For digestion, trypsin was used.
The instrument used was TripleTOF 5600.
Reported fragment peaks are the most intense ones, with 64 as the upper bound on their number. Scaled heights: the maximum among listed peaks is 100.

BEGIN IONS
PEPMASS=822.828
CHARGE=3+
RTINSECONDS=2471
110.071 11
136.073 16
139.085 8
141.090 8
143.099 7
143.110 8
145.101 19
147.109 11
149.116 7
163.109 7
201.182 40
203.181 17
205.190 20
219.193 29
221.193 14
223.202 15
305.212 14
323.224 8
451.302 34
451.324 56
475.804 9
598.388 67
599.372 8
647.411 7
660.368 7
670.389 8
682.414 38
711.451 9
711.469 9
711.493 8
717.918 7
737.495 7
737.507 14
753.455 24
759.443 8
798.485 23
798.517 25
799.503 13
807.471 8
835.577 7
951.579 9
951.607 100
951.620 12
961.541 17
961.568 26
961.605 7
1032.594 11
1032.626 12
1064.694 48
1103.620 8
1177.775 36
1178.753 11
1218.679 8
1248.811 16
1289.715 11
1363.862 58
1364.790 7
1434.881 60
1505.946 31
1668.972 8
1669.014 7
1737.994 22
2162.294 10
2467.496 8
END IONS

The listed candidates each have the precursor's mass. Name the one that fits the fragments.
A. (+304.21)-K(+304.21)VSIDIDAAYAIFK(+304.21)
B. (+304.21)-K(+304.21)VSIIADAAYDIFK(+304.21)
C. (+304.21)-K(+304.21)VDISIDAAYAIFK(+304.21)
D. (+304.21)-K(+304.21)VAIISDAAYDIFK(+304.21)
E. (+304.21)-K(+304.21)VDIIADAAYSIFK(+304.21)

Answer: E, (+304.21)-K(+304.21)VDIIADAAYSIFK(+304.21). How many b and y ions does each candidate match? 4 for A, 4 for B, 6 for C, 4 for D and 19 for E.

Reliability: 0.99
Annotation:
y1 451.324
y2 598.388
y3 711.469
y4 798.517
y5 961.568
y6 1032.594
y7 1103.620
y8 1218.679
y9 1289.715
b1 737.507
b3 951.607
b4 1064.694
b5 1177.775
b6 1248.811
b7 1363.862
b7++ 682.414
b8 1434.881
b9++ 753.455
b10 1668.972
b11-H2O 1737.994
imm. Y 136.073
tag ion 305.212